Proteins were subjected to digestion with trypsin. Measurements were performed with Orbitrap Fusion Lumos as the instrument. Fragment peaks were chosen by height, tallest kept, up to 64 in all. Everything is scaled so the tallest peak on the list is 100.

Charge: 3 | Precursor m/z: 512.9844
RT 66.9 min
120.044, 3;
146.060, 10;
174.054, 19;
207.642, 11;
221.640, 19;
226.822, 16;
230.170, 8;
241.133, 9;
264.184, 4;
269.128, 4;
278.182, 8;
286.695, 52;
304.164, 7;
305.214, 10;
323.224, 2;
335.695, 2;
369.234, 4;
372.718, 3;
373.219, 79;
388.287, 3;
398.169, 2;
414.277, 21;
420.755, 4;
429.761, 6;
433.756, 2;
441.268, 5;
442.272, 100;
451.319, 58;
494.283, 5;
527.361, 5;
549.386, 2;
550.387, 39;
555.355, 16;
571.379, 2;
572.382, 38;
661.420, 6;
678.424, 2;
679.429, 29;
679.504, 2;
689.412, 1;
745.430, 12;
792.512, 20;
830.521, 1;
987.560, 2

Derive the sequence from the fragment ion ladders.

Precursor: m/z 512.9844; charge: 3+; neutral mass: 1535.931 Da.

From a start of water plus a proton (19.018), the y ions read from the C-terminal end:
y1 451.319: +432.301 = K(+304.21)
y2 550.387: +99.068 = V
y3 679.429: +129.042 = E
y4 792.512: +113.083 = L/I
Gap between the last y ion and the whole peptide (MH+): 744.43 = unidentified residues

Reading the b ions from the N-terminus, with a proton (1.007) as the start:
b1 442.272: +441.265 = H with the terminal +304.21
b2 555.355: +113.083 = L/I
b3 745.430: +190.075 = W(+3.99)
b5 987.560: +242.130 = maybe E + L/I; order not shown
Remaining mass between the last b ion and MH+ - H2O: 531.37 = maybe K(+304.21) + V; order not shown

The peptide in the match is (+304.21)-HLW(+3.99)LEVK(+304.21), at 1535.932 Da by calculation. The mass differences alone cannot distinguish L from I.

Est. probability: 0.90
Marked peaks: 442.272 [b1], 373.219 [b3++], 451.319 [y1], 550.387 [y2], 679.429 [y3], 414.277 [a1], 792.512 [y4], 221.640 [b1++], 555.355 [b2], 745.430 [b3], 305.214 [tag ion], 278.182 [b2++], 304.164 [int. LW(+3.99)], 661.420 [y3-H2O], 429.761 [b4++], 527.361 [a2], 494.283 [b5++], 420.755 [b4-H2O++], 987.560 [b5]